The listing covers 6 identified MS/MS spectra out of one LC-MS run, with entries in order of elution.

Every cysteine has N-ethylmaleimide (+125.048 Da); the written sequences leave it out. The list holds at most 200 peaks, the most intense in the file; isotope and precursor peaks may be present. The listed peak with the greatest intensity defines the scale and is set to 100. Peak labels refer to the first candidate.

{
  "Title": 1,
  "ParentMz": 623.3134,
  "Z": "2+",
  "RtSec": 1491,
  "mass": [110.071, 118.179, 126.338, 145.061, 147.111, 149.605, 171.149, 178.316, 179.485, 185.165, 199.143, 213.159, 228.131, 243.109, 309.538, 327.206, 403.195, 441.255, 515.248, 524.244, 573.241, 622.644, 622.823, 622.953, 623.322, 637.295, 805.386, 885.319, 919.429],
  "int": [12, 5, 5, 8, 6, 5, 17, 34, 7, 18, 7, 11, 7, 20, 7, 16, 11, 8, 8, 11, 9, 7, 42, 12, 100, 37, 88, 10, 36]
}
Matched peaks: y5 at 637.30, y7 at 805.39, y7++ at 403.20, y8 at 919.43, y9++ at 524.24, b2 at 199.14, b3 at 327.21, y9-H2O++ at 515.25, a2 at 171.15, QN internal at 243.11
First choice: VVQNPAPYSDR 90%
Share of listed intensity explained: 44%
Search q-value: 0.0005

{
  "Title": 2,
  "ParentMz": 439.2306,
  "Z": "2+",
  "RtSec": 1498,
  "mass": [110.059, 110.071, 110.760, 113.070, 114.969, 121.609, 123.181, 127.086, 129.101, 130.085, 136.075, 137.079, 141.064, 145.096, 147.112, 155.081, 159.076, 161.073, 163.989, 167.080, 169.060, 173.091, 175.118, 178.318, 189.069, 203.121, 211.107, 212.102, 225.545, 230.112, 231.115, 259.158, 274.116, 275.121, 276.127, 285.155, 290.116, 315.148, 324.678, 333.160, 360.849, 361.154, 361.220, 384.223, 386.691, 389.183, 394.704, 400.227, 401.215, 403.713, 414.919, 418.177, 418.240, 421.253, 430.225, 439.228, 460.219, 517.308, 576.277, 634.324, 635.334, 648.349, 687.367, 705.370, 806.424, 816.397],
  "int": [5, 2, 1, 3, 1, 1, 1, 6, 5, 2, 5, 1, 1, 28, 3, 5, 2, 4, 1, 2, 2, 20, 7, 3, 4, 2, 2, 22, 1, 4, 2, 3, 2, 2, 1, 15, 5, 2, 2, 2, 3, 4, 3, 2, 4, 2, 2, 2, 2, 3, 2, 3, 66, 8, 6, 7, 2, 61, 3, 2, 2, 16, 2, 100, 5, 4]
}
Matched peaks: y1 at 175.12, y3 at 361.22, y4 at 418.24, y5 at 517.31, y5++ at 259.16, y6 at 648.35, y6++ at 324.68, y7 at 705.37, y8 at 806.42, y8++ at 403.71, b2 at 173.09, b3 at 230.11, b4 at 361.15, b5 at 460.22, y4-H2O at 400.23, y4-NH3 at 401.22, y7-H2O at 687.37, y8-H2O++ at 394.70, b2-H2O at 155.08, b3-H2O at 212.10, a2 at 145.10, a4 at 333.16, precursor-H2O++ at 430.23, precursor++ at 439.23, TG-H2O internal at 141.06, TG internal at 159.08, GM-CO internal at 161.07, GM internal at 189.07, MV-CO internal at 203.12, MV internal at 231.12, TGM internal at 290.12, TGMV internal at 389.18
First choice: ATGMVGSVR 99%
Share of listed intensity explained: 80%
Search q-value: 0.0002

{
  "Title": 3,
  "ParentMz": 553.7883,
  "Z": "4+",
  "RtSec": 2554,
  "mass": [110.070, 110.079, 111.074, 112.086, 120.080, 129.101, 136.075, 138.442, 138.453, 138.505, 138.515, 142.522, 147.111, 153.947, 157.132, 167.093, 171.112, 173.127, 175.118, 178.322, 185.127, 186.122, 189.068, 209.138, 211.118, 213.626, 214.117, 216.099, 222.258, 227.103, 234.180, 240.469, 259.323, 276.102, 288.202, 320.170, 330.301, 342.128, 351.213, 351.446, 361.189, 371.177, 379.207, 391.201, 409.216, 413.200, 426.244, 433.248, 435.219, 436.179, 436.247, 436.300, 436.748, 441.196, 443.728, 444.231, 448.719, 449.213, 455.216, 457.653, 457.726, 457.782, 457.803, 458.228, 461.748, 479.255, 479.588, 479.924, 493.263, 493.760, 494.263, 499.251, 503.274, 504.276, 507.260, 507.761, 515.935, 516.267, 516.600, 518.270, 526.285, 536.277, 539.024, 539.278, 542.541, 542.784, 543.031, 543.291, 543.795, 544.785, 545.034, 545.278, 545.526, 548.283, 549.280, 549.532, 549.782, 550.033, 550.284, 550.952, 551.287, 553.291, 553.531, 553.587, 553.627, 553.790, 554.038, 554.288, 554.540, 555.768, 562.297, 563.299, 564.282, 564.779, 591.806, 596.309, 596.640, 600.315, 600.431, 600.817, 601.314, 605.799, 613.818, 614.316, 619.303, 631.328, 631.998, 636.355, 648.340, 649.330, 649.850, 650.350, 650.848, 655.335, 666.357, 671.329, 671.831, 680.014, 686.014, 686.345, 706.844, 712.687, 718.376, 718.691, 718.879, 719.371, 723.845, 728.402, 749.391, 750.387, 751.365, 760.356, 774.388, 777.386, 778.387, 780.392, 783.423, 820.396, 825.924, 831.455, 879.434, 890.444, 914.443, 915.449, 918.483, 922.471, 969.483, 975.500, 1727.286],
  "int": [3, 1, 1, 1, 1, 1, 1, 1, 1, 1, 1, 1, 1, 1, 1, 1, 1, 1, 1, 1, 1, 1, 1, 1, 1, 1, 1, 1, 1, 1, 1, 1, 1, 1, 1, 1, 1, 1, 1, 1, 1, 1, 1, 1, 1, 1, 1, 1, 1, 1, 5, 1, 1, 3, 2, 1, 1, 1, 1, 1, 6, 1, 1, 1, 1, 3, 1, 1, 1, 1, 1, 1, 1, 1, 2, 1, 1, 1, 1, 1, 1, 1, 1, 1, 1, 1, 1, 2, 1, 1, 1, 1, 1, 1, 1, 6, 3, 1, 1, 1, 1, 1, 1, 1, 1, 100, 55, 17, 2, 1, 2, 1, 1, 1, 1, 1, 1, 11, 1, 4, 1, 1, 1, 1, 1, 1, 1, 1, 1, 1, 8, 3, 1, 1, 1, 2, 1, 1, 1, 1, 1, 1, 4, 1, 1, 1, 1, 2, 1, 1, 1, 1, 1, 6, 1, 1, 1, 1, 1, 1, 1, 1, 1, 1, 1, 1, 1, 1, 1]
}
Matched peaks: y1 at 175.12, y4 at 426.24, y4++ at 213.63, y8++ at 436.25, y9++ at 493.76, y10++ at 543.29, y11++ at 600.32, y12++ at 649.85, y13++ at 718.38, y13+++ at 479.26, y15++ at 825.92, y15+++ at 550.95, y16++ at 890.44, y18+++ at 686.01, b2 at 320.17, b4 at 562.30, b5 at 649.33, b6 at 777.39, b7 at 914.44, b7++ at 457.73, b8++ at 507.26, b9++ at 564.28, b10++ at 613.82, b11++ at 671.33, b12++ at 706.84, b18+++ at 680.01, y4-NH3 at 409.22, y6-NH3 at 636.36, y7-NH3 at 783.42, y9-NH3 at 969.48, y11-NH3++ at 591.81, b6-NH3 at 760.36, b7-H2O++ at 448.72, b7-NH3++ at 449.21, b9-NH3++ at 555.77, a6 at 749.39, precursor-H2O++++ at 549.28, precursor-NH3++++ at 549.53, precursor++++ at 553.79, VN-CO internal at 186.12, VN internal at 214.12, SQ internal at 216.10, imm(H) at 110.07, imm(R-NH3) at 112.09, imm(F) at 120.08, imm(Y) at 136.08, imm(H) iso1 at 111.07, y8++ iso1 at 436.75, b7++ iso1 at 458.23, y13+++ iso1 at 479.59, y13+++ iso2 at 479.92, y9++ iso1 at 494.26, b8++ iso1 at 507.76, y10++ iso1 at 543.80, precursor-NH3++++ iso1 at 549.78, precursor-NH3++++ iso2 at 550.03, precursor-NH3++++ iso3 at 550.28, y15+++ iso1 at 551.29, precursor++++ iso1 at 554.04, precursor++++ iso2 at 554.29, precursor++++ iso3 at 554.54, b4 iso1 at 563.30, b9++ iso1 at 564.78, y11++ iso1 at 600.82, y11++ iso2 at 601.31, b10++ iso1 at 614.32, y12++ iso1 at 650.35, y12++ iso2 at 650.85, b11++ iso1 at 671.83, y18+++ iso1 at 686.35, y13++ iso1 at 718.88, b6 iso1 at 778.39, b7 iso1 at 915.45
First choice: RYLESQHVNVDAFARPGPR 99%
Share of listed intensity explained: 89%
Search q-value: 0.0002

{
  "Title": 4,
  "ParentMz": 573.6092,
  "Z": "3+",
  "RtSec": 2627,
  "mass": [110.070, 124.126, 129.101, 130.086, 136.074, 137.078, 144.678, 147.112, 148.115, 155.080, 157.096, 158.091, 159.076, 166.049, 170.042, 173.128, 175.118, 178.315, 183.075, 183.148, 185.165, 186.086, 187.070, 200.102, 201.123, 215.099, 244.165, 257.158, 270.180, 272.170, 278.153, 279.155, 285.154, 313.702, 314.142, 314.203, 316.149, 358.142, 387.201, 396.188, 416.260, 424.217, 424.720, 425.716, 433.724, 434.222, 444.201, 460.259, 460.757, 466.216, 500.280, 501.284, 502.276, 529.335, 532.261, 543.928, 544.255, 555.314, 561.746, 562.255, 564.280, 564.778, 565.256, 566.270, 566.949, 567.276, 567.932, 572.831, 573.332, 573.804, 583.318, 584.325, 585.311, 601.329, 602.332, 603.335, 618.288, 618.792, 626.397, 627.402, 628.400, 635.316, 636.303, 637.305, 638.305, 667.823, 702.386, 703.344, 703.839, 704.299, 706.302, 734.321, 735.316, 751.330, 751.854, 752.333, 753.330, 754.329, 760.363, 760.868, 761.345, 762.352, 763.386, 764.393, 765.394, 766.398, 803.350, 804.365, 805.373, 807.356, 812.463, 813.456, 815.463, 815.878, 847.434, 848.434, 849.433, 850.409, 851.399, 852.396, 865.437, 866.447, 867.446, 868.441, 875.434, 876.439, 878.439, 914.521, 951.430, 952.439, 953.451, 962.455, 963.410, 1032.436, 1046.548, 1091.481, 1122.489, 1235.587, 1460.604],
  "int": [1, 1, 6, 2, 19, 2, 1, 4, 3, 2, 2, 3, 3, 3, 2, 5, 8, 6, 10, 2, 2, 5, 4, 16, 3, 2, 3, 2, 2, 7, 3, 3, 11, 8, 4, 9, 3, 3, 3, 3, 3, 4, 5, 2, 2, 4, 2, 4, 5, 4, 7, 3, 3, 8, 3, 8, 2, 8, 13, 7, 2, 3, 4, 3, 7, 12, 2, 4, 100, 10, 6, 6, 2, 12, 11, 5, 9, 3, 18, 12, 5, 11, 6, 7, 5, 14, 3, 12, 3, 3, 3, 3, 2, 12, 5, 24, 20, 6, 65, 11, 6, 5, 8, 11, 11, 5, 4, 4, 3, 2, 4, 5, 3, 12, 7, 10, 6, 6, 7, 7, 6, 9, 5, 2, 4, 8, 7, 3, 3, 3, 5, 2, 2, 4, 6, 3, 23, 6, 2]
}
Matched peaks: y1 at 175.12, y8 at 1122.49, y8++ at 561.75, y9 at 1235.59, y9++ at 618.29, y10++ at 667.82, y11++ at 703.34, y12++ at 760.36, b2 at 200.10, b3 at 314.14, y1-NH3 at 158.09, y12-NH3++ at 751.85, y13-NH3++ at 815.88, b2-NH3 at 183.08, precursor-NH3+++ at 567.93, NAV internal at 285.15, imm(Y) at 136.07, imm(Y) iso1 at 137.08, y9++ iso1 at 618.79, y12++ iso1 at 760.87
First choice: AQNAVICDKPTYDR 90%
Share of listed intensity explained: 26%
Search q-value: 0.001
Probably co-isolated: RTEITYTVDATGEMK, charge 3, m/z 572.28; its peaks: y1 at 147.11, y2 at 278.15, b4 at 500.28, b5 at 601.33, y6 at 636.30, y7 at 751.33, b6 at 764.39, b7 at 865.44

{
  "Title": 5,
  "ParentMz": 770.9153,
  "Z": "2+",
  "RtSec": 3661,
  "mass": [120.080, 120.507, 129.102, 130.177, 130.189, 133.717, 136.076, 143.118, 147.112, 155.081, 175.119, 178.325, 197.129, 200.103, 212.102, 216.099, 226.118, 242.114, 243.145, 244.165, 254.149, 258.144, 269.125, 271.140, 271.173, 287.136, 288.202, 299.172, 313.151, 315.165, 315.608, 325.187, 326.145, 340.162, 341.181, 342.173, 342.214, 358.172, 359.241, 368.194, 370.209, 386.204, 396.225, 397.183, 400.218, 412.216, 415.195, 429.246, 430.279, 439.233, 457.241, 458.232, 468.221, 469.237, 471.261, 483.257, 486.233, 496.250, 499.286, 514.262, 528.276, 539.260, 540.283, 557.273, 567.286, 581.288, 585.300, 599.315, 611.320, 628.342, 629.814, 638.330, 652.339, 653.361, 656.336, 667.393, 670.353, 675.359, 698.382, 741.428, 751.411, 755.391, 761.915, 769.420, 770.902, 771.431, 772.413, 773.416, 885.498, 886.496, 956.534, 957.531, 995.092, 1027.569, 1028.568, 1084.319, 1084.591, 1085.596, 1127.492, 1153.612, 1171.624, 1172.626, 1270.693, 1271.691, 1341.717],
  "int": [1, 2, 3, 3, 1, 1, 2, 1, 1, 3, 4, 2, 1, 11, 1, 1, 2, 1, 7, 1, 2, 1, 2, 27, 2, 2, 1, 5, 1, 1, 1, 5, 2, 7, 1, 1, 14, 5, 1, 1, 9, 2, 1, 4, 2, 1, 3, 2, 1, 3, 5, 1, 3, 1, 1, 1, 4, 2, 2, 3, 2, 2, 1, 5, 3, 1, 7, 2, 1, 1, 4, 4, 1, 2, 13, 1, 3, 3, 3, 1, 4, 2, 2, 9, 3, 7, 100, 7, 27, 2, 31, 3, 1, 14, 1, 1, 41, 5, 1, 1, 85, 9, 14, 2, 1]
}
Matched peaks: y1 at 175.12, y2 at 288.20, y3 at 359.24, y4 at 430.28, y7 at 675.36, y9 at 885.50, y10 at 956.53, y11 at 1027.57, y12 at 1084.59, y13 at 1171.62, y14 at 1270.69, b3 at 200.10, b4 at 271.14, b5 at 370.21, b6 at 457.24, b7 at 514.26, b8 at 585.30, b9 at 656.34, y2-NH3 at 271.17, y3-NH3 at 342.21, y8-NH3 at 755.39, y13-H2O at 1153.61, b6-H2O at 439.23, b7-H2O at 496.25, b8-H2O at 567.29, b9-H2O at 638.33, b10-H2O at 751.41, a4 at 243.15, a6 at 429.25, a9 at 628.34, precursor-H2O++ at 761.92, PG internal at 155.08, PGG internal at 212.10, SGA internal at 216.10, AVS internal at 258.14, SGAA internal at 287.14, GAAV internal at 299.17, AVSG internal at 315.17, LPGG internal at 325.19, y9 iso1 at 886.50, y10 iso1 at 957.53, y11 iso1 at 1028.57, y12 iso1 at 1085.60, y13 iso1 at 1172.63, y14 iso1 at 1271.69
First choice: AGAAVSGAALPGGMAALR 99%
Share of listed intensity explained: 62%
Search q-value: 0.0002

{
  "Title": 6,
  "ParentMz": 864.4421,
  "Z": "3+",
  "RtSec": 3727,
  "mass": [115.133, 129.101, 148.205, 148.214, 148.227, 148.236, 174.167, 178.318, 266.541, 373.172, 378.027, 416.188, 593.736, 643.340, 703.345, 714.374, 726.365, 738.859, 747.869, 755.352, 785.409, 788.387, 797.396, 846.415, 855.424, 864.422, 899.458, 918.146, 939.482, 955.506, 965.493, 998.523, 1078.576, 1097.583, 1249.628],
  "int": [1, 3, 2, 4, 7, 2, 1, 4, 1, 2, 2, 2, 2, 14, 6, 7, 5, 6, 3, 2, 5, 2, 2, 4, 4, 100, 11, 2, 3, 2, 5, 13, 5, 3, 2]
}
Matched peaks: y7 at 643.34, y8 at 714.37, y9 at 785.41, y10 at 899.46, y11 at 998.52, y12 at 1097.58, b7 at 755.35, b9 at 965.49, b10 at 1078.58, b14++ at 747.87, b15++ at 797.40, b18++ at 939.48, y1-H2O at 129.10, b13-H2O++ at 703.35, b14-H2O++ at 738.86, b15-H2O++ at 788.39
First choice: ADDVKPEPLIDETAVVNAAPGAAAEK 90%
Share of listed intensity explained: 37%
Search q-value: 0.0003

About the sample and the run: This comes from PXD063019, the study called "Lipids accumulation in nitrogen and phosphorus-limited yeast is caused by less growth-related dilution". Organisms in this study: Yarrowia lipolytica and Rhodotorula toruloides. Recorded for this sample: strain: IFO0880; material: cells; method: label-free data-dependent acquisition, Orbitrap Fusion Lumos. The protease here was trypsin. The peptide ions were fragmented by HCD.